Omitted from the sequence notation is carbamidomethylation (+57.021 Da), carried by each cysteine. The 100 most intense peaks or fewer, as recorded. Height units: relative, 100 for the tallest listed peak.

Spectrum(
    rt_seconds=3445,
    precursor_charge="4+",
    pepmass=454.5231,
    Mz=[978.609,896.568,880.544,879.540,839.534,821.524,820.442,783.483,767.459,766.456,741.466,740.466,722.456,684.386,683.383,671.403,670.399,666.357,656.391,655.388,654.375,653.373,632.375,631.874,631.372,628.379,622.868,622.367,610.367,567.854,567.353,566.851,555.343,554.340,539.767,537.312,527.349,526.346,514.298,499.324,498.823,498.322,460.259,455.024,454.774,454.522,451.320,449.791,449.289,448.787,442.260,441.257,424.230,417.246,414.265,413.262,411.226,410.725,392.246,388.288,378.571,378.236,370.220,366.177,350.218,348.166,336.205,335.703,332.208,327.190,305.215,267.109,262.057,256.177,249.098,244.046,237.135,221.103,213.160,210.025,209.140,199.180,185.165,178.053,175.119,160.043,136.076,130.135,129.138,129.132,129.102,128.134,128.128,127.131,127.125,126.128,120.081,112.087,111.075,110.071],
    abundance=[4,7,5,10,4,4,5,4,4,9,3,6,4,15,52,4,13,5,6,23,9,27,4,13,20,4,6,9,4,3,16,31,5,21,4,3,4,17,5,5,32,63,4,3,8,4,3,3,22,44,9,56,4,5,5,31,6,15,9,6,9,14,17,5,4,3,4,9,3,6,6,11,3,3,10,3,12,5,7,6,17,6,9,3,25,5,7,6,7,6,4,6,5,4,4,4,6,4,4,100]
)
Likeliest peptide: RVNAIEHVIIPRIER [0.99]
PTMs: none
Molecular formula: C80H139N27O21
Error: -0.3 ppm
Share of listed intensity explained: 87%
Cleavages seen: 11 of 14
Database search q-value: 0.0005
Order taken from the database: R1-V2, P11-R12, I13-E14
Fragment assignments:
imm(H) 110.071
y8++ 498.322
b4 441.257
b6 683.383
y7++ 448.787
y8++ 13C 498.823
a4 413.262
y9++ 566.851
y5-NH3 653.373
y1 175.119
a6 655.388
y7++ 13C 449.289
b5 554.340
y10++ 631.372
int. HV-CO 209.140
b3 370.220
a5 526.346
y9++ 13C 567.353
b6 13C 684.386
b7++ 410.725
y9+++ 378.236
y10++ 13C 631.874
y5 670.399
int. HV 237.135
int. EH 267.109
int. EH-H2O 249.098
y7-NH3 879.540
b4 13C 442.260
int. VI-CO 185.165
y9+++ 13C 378.571
y10-H2O++ 622.367
y6-NH3 766.456
y5-NH3 13C 654.375
y5++ 335.703
y6++ 392.246
parent++++ 13C 454.774
y7 896.568
int. VI 213.160
a6 13C 656.391
b2-NH3++ 120.081
b7++ 13C 411.226
y10-H2O++ 13C 622.868
y5-NH3++ 327.190
y7-NH3 13C 880.544
a4 13C 414.265
int. EHV 366.177
b5 13C 555.343
y8++ 13C2 499.324
b7 820.442
b6-NH3 666.357
y3 417.246
int. HVI 350.218
y6 783.483
y8-NH3 978.609
parent++++ 454.522
a5 13C 527.349
y5++ 13C 336.205
imm(R-NH3) 112.087
y10++ 13C2 632.375
b8++ 460.259
b4-NH3 424.230
imm(H) 13C 111.075
y5 13C 671.403
y6-NH3 13C 767.459
parent++++ 13C2 455.024
int. EHV-H2O 348.166
y9++ 13C2 567.854
y7++ 13C2 449.791
b2 256.177
b5-NH3 537.312

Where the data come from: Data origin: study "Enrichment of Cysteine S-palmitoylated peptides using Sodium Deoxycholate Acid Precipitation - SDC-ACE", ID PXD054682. Species listed for the study: Acyrthosiphon pisum and Mus musculus. The study introduces SDC-ACE, an enrichment method for S-palmitoylated peptides based on their co-precipitation with sodium deoxycholate under acidic conditions. It is applied to mouse brain, to six mouse tissues compared by TMTpro labelling, and to brains of diabetic db/db mice versus wild type. Conditions of this sample: material: tissue membrane protein fraction (pooled TMT mix of six tissues); tmt channels: kidney, heart, brain, liver, brown adipose tissue, white adipose tissue (2 replicates each), tissue mixture; extract: SDC-ACE enriched de-palmitoylated peptides; method: TMTpro labelling, high pH RP fractionation, Orbitrap Exploris 480, HCD; fraction: high pH fraction 03. Protease: trypsin. For these spectra the fragmentation method was HCD.